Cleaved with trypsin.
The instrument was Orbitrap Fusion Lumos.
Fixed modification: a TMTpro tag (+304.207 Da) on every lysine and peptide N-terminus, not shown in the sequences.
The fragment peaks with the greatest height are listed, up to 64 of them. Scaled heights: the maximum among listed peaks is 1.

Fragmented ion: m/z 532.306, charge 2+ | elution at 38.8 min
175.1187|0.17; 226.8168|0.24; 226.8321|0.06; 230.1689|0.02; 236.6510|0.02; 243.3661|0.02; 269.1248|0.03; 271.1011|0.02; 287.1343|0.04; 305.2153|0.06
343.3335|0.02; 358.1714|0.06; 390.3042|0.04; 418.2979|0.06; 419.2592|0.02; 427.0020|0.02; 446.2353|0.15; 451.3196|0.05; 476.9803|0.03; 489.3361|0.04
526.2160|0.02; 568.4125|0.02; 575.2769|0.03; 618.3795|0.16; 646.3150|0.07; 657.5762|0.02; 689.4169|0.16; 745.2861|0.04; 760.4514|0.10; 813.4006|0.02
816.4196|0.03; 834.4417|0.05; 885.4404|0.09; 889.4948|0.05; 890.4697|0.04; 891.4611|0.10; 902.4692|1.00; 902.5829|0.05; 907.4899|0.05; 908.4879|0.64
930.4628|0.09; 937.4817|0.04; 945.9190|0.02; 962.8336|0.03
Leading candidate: IAEAAER
Confidence: probable, 95%
Modified residues: only the fixed ones | Elemental formula: C39[13C]7H79N11[15N]2O15 | Monoisotopic mass: 1062.5994 Da | Share of listed intensity explained: 29% | Bond coverage: 6 of 6 | Residues whose order the peaks leave open: none
Assigned peaks: 175.1187 y1, 446.2353 y4, 575.2769 y5, 646.3150 y6, 418.2979 b1, 489.3361 b2, 618.3795 b3, 689.4169 b4, 760.4514 b5, 889.4948 b6, 287.1343 y2-NH3, 358.1714 y3-NH3, 390.3042 a1, 305.2153 intact tag